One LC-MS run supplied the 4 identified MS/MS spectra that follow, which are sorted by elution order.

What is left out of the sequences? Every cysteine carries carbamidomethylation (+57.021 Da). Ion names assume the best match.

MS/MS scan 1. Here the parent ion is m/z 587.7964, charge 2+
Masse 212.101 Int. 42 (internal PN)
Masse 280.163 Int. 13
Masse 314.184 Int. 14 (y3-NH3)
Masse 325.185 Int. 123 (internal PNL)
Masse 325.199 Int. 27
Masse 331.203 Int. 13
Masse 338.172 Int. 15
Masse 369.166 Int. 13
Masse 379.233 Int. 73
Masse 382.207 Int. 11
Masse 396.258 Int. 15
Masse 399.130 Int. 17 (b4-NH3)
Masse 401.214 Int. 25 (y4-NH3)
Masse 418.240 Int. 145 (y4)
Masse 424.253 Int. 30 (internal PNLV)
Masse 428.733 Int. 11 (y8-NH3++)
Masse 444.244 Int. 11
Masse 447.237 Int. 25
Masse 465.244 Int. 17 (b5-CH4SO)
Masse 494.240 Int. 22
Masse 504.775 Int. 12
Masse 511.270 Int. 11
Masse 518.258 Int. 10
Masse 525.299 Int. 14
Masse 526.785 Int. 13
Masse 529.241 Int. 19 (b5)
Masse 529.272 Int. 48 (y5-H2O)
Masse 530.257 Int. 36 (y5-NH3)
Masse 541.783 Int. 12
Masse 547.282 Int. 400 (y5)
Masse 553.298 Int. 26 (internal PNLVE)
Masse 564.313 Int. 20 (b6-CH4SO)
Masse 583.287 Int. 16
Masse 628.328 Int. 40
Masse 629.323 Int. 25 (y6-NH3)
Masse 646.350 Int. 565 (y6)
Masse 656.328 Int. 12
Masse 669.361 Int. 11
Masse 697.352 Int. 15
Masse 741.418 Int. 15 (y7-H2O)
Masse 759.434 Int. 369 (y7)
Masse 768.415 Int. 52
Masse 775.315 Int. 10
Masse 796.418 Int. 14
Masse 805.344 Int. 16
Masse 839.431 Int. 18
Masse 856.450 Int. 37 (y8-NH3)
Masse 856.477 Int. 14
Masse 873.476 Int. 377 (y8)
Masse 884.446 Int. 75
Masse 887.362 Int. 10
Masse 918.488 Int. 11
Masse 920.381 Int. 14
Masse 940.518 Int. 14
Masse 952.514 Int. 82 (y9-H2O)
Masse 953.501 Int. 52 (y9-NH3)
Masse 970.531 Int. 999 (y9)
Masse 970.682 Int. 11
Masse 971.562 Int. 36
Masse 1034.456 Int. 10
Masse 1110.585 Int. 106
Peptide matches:
#1 GM[Oxidation]PNLVESGVR | 99%
Chemical formula: C48H83N15O17S; Calculated monoisotopic mass: 1173.5812 Da; Precursor mass error: -2.5 ppm; Cleavages seen: 6 of 10; Neutral mass: 1173.578 Da

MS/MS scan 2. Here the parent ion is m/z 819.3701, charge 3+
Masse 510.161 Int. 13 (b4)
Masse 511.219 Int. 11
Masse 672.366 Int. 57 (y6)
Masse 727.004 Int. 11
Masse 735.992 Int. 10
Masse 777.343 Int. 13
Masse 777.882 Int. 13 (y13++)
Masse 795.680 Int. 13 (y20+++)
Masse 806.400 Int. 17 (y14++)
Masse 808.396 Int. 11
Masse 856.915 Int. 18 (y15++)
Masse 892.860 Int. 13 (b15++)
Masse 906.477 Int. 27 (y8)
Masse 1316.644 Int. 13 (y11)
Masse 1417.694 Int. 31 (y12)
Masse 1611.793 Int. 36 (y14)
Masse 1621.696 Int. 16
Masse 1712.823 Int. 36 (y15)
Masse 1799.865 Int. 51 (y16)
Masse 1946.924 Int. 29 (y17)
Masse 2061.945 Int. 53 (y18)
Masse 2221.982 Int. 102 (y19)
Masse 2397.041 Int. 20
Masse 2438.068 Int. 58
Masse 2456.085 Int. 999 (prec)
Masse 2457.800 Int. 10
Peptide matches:
#1 AYCDFSTGHTCIHPHPESIAR | 99%
Chemical formula: C105H154N32O33S2; Calculated monoisotopic mass: 2455.0797 Da; Precursor mass error: +3.5 ppm; Cleavages seen: 12 of 20; Neutral mass: 2455.088 Da

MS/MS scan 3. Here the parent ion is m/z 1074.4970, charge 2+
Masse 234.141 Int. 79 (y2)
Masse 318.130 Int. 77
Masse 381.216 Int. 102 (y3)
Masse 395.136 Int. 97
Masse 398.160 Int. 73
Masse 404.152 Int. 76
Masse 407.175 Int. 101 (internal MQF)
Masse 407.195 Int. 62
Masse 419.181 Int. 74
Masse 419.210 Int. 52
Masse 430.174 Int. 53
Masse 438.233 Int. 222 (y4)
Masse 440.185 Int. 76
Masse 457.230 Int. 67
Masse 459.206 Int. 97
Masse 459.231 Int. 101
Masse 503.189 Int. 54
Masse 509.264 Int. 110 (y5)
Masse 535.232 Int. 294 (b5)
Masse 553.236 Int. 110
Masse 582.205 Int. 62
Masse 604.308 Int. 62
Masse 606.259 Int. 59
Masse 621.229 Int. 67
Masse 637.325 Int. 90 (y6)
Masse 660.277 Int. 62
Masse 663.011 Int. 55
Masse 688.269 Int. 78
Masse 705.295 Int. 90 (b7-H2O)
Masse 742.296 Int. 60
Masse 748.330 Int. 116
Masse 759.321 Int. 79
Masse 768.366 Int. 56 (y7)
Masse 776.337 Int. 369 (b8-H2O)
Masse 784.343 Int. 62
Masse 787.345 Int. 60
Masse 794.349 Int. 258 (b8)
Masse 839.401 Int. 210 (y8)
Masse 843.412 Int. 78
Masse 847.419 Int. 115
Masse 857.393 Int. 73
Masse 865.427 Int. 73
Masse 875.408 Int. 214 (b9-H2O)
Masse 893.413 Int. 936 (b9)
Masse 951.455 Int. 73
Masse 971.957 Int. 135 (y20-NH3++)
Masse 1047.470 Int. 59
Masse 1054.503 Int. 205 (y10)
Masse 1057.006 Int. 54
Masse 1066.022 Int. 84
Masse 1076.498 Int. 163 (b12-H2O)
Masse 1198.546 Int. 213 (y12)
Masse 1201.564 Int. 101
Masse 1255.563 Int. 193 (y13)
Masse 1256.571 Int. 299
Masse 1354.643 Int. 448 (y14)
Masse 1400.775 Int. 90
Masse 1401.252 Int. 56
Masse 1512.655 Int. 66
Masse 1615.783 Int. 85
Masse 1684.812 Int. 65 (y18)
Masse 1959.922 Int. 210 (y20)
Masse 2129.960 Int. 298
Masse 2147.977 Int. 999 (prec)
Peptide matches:
#1 GMQFASTAVGGSSQAMQAGFSK | 99%
Chemical formula: C90H142N26O31S2; Calculated monoisotopic mass: 2146.9776 Da; Precursor mass error: +0.9 ppm; Cleavages seen: 14 of 21; Neutral mass: 2146.979 Da

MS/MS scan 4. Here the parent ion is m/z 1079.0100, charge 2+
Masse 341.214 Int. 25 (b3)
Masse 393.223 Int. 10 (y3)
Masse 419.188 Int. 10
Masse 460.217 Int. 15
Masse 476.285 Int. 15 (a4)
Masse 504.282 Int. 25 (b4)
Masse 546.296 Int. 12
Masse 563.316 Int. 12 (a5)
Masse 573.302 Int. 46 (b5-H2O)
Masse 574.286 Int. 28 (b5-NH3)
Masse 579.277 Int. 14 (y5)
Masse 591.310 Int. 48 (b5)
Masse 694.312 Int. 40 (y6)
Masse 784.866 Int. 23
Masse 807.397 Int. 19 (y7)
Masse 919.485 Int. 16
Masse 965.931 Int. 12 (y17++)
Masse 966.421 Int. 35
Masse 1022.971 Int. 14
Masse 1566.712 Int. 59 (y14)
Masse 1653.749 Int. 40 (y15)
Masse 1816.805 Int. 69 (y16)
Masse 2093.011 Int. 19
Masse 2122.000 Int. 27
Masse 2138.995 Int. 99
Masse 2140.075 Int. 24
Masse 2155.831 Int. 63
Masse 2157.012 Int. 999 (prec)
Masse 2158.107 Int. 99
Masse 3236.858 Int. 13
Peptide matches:
#1 ILNYSPDM[Oxidation]EASLIDDAFAR | 90%
Chemical formula: C94H145N23O33S; Calculated monoisotopic mass: 2156.0096 Da; Precursor mass error: -1.9 ppm; Cleavages seen: 8 of 18; Neutral mass: 2156.005 Da

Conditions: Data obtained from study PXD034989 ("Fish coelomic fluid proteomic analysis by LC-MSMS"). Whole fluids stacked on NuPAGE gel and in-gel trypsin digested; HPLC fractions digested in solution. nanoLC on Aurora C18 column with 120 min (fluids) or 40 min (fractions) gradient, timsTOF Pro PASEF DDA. Digestion protease: trypsin. The mass spectrometer was timsTOF Pro.